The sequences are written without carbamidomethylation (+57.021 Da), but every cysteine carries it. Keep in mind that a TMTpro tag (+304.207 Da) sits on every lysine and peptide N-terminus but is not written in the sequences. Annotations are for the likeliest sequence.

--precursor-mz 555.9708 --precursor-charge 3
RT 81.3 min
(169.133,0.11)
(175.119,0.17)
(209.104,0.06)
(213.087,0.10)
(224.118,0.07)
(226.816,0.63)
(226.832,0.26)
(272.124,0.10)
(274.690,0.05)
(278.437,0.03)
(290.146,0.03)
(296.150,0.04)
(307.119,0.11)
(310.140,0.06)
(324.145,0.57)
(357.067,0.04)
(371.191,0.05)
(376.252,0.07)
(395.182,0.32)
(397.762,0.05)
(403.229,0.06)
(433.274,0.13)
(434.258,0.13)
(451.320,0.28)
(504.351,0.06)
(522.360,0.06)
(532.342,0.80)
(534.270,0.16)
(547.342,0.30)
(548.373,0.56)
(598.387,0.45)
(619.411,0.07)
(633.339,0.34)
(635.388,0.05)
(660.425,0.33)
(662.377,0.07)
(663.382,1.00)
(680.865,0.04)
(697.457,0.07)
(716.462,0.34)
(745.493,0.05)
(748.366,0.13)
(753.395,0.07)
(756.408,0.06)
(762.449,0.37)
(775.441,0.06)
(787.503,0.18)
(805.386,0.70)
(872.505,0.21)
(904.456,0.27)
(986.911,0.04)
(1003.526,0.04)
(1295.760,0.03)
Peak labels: {"175.119": "y1", "272.124": "int(VGD)", "290.146": "y2", "371.191": "int(VVGD)", "376.252": "b1", "403.229": "y3", "433.274": "b2", "504.351": "a3", "532.342": "b3", "534.270": "y4", "633.339": "y5", "635.388": "a4", "663.382": "b4", "748.366": "y6", "762.449": "b5", "805.386": "y7", "904.456": "y8", "1003.526": "y9"}
ID: AGVMVVGDVMLDR (near certain, 99%)
Mods: only the fixed ones; Formula: C65[13C]7H125N17[15N]2O21S2; Calculated monoisotopic mass: 1664.8914 Da; Error: -0.5 ppm; Cleavages seen: 12 of 12; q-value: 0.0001; Order not shown by the fragments: none

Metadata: Proteolytic enzyme: trypsin. Source instrument: Orbitrap Fusion Lumos.